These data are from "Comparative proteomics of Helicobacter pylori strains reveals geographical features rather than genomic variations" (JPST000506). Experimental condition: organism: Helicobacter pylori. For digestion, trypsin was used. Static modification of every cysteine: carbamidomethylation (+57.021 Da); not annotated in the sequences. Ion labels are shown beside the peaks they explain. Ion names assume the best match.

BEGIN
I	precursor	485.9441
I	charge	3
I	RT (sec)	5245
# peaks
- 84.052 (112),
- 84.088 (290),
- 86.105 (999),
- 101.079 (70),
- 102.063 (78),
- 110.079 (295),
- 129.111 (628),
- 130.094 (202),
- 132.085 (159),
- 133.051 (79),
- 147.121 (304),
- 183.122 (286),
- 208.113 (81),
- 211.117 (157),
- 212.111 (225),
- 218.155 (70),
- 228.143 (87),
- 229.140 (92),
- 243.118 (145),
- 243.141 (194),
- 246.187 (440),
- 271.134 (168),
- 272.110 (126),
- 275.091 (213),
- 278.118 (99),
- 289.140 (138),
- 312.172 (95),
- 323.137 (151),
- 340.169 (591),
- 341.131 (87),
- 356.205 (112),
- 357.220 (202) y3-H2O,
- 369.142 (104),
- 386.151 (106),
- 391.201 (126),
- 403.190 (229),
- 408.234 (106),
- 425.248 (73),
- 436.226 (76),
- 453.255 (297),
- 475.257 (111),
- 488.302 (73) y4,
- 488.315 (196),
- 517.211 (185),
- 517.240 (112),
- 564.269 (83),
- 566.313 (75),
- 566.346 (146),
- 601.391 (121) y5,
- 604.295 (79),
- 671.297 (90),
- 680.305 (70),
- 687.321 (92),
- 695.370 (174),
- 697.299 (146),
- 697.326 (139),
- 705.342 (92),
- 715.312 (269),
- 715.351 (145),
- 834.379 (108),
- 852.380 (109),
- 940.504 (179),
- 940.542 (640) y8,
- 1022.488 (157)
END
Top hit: LNCKPNQLLEVK (probable)
Share of listed intensity explained: 9%
Bond coverage: 3 of 11
Observed mass: 1454.810 Da
Residues whose order the peaks leave open: L1-K4, P5-Q7, L9-K12